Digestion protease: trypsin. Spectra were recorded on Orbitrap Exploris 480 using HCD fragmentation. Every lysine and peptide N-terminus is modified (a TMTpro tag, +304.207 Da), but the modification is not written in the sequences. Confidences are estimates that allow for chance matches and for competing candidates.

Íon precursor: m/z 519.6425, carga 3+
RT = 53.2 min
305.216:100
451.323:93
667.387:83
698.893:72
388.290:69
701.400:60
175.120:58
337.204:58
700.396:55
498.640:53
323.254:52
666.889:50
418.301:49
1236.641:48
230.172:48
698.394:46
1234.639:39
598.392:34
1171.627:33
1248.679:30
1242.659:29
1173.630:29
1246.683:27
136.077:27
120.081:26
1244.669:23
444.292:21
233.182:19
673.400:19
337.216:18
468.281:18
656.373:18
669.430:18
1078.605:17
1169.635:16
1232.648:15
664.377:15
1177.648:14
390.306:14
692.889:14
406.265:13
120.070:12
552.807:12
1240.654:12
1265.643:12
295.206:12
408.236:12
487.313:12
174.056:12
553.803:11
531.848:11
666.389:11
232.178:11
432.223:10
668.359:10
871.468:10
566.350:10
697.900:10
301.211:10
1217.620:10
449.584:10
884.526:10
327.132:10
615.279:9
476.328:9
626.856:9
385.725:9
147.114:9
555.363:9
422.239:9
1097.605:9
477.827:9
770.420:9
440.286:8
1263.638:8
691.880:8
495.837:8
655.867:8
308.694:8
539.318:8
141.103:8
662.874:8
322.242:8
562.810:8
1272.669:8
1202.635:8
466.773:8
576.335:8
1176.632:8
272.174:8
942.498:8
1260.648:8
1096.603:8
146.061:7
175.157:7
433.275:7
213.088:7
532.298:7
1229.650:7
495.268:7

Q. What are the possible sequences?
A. RPDNTAFK
Reliability: 99%

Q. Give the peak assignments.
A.
immonium F: 120.081
tag ion: 305.216
b3 2+: 337.204
y1: 451.323
b7 2+: 553.803
y2: 598.392
b3-NH3: 656.373
y3: 669.430
b3: 673.400
b4-NH3: 770.420
b5-NH3: 871.468
y5: 884.526
b6-NH3: 942.498
y7: 1096.603
y7 M+1: 1097.605

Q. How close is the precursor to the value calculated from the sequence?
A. Compared with the calculated m/z (519.6395), the error amounts to +5.7 ppm.

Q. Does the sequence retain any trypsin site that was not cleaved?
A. No missed sites.